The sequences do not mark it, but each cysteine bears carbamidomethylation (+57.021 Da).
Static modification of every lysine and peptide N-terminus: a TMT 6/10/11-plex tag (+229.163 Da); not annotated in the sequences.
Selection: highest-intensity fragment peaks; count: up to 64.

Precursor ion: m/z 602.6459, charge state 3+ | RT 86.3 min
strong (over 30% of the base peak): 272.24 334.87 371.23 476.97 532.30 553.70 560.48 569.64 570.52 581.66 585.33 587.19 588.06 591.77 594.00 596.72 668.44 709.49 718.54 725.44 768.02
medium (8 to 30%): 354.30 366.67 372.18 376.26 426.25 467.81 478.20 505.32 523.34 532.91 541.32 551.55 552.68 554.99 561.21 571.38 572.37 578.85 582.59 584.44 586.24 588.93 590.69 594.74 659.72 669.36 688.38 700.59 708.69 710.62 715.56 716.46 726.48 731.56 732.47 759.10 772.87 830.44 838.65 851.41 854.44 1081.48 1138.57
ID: NTNEYTEGPTVVPR
Certainty: firm
PTMs: only the fixed ones
Theoretical neutral mass: 1804.9158 Da
Mass error: +0.0 ppm
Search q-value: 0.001
Taxon: Homo sapiens
Measured neutral mass: 1804.916 Da
Order not fixed by the main ion series: N1-E4, T10-V11, P13-R14
Fragment matches: y2 = 272.24 | y3 = 371.23 | y5 = 571.38 | y6 = 668.44 | y6(2+) = 334.87 | y7 = 725.44 | y8 = 854.44 | b4 = 688.38 | b5 = 851.41 | b7 = 1081.48 | b8 = 1138.57 | b8(2+) = 569.64 | b11(2+) = 718.54 | b12(2+) = 768.02 | b7-H2O(2+) = 532.30 | b11-H2O(2+) = 709.49 | b12-H2O(2+) = 759.10 | y7-H2O(2+) or y3-NH3 = 354.30 | b3-H2O or b7(2+) = 541.32 | precursor-H2O(3+) = 596.72 | y3+i = 372.18 | y6+i = 669.36 | y7+i = 726.48

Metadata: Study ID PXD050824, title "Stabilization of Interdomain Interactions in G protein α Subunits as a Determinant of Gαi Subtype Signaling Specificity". Species sampled: Homo sapiens. Proteins were cut into peptides with trypsin. Acquisition: CID on Orbitrap Fusion. The fragment scans are low resolution (about ±0.5 m/z).